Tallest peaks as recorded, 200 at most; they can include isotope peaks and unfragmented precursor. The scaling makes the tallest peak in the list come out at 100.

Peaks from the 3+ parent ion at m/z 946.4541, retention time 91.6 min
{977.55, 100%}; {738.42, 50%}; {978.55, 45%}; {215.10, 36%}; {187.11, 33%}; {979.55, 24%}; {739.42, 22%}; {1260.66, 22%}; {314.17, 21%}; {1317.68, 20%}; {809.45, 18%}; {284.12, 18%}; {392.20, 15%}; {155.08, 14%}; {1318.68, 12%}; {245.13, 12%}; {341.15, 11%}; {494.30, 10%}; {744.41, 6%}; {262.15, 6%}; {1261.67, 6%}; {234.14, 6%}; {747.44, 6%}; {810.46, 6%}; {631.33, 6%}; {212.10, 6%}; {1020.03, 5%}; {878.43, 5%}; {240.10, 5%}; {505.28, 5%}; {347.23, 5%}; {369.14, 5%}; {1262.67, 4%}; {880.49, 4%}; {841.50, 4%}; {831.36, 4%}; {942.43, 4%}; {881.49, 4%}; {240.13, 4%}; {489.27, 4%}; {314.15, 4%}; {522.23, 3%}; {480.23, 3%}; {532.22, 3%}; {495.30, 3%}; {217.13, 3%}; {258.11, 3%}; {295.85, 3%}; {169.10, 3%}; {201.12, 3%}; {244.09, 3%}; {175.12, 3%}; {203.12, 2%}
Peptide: DVVMTDTSITEEQAGPGEPAAPFFISK
Conf.: 90%
Next best: none found
Elemental formula: C125H193N29O44S | Mass error: -2.5 ppm | Organism: Mus musculus | Order not shown by the fragments: D1-V2, M4-A14, P16-E18, P22-F23, S26-K27
What each peak is: internal GP at 155.08, internal PA at 169.10, a2 at 187.11, internal SI at 201.12, internal GPG at 212.10, b2 at 215.10, internal PF-CO at 217.13, y2 at 234.14, internal EQ-H2O at 240.10, internal PAA at 240.13, internal PF at 245.13, internal EQ at 258.11, internal PGE at 284.12, b3 at 314.17, internal GPGE at 341.15, y3 at 347.23, internal PFF at 392.20, y9²⁺ at 489.27, y4 at 494.30, y4+i at 495.30, internal PFFI at 505.28, y6 at 738.42, y6+i at 739.42, y7 at 809.45, y7+i at 810.46, b8-H2O at 831.36, y8 at 880.49, y8+i at 881.49, y9 at 977.55, y9+i at 978.55, y9+2i at 979.55, y12 at 1260.66, y12+i at 1261.67, y12+2i at 1262.67, y13 at 1317.68, y13+i at 1318.68

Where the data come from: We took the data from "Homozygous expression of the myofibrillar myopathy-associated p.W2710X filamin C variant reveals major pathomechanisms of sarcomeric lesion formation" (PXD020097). This sample is of Mus musculus origin. Conditions of this sample: material: soleus muscle fiber sarcoplasm, laser-microdissected; extract: tryptic digest. Digestion was done with trypsin. Spectra were acquired on Q Exactive.